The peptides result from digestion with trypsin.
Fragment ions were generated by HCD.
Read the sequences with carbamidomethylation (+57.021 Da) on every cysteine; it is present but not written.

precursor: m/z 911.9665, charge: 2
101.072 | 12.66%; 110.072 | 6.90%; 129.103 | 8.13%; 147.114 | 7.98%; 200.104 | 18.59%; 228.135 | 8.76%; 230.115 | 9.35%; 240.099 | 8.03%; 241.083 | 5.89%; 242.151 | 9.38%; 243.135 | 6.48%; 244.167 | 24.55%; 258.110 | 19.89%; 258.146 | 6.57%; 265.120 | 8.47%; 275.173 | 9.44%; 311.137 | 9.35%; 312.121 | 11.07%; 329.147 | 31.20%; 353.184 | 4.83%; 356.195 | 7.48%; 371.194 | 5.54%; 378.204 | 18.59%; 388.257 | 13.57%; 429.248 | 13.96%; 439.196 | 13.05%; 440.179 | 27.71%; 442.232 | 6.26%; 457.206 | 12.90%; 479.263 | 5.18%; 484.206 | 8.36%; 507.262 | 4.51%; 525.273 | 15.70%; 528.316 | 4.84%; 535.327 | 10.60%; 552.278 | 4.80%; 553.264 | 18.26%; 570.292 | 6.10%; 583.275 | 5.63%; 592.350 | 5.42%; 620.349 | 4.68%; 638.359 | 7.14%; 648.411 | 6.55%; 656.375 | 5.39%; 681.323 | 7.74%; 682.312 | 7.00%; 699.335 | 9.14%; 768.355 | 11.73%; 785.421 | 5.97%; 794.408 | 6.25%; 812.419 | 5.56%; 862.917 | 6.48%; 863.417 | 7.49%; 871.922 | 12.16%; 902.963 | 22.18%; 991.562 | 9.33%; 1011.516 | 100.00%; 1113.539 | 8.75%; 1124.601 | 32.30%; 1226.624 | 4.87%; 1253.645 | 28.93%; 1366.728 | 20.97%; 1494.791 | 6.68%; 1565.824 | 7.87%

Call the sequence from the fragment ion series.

The 2+ precursor ion, m/z 911.9665, has neutral mass 1821.918 Da.

y ladder from the C-terminus, baseline water + proton = 19.018:
y1 147.114: +128.096 = K
y2 244.167: +97.053 = P
y4 429.248: +185.081 = perhaps A + N, or G + Q (order unknown)
y5 528.316: +99.068 = V
y6 656.375: +128.059 = Q
y7 785.421: +129.046 = perhaps E
y9 1011.516: +226.095 = perhaps E + P (order unknown)
y10 1124.601: +113.085 = L/I
y11 1253.645: +129.044 = E
y12 1366.728: +113.083 = L/I
y13 1494.791: +128.063 = Q
y14 1565.824: +71.033 = A
MH+ exceeds the last y ion by 257.10, corresponding to perhaps A + W, or C(+57.02) + P, or E + Q (order unknown)

b series, read from the N-terminus, beginning at a proton (1.007):
b2 258.110: +257.103 = perhaps A + W, or C(+57.02) + P, or E + Q (order unknown)
b3 329.147: +71.037 = A
b4 457.206: +128.059 = Q
b5 570.292: +113.086 = L/I
b6 699.335: +129.043 = E
b7 812.419: +113.084 = L/I

From these steps alone: [257.103]AQLEL[226.095][129.046]QV[185.081]PK. Read L as L or I.

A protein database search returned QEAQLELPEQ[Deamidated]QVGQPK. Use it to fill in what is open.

Gap 257.103 -> QE (257.101)
Gap 226.095 -> PE (226.095)
Gap 129.046 -> Q[Deamidated] (129.043)
Gap 185.081 -> GQ (185.080)
Peptide mass: 1821.911 Da (calculated).

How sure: fairly confident
Labelled peaks:
y1: 147.11
y2: 244.17
y4: 429.25
y5: 528.32
y6: 656.38
y7: 785.42
y9: 1011.52
y10: 1124.60
y11: 1253.65
y12: 1366.73
y13: 1494.79
y14: 1565.82
b2: 258.11
b3: 329.15
b4: 457.21
b5: 570.29
b6: 699.34
b7: 812.42
y1-H2O: 129.10
b2-H2O: 240.10
b2-NH3: 241.08
b3-H2O: 311.14
b3-NH3: 312.12
b4-H2O: 439.20
b4-NH3: 440.18
b5-H2O: 552.28
b5-NH3: 553.26
b6-H2O: 681.32
b6-NH3: 682.31
b7-H2O: 794.41
a1: 101.07
a2: 230.12
p-H2O^2: 902.96
internal AQ: 200.10
internal QV: 228.14
internal QL: 242.15
internal LE: 243.14
internal QLE-H2O: 353.18
internal QLE: 371.19
internal EAQL: 442.23
internal PEQ[Deamidated]Q: 484.21
internal PEQ[Deamidated]QV: 583.28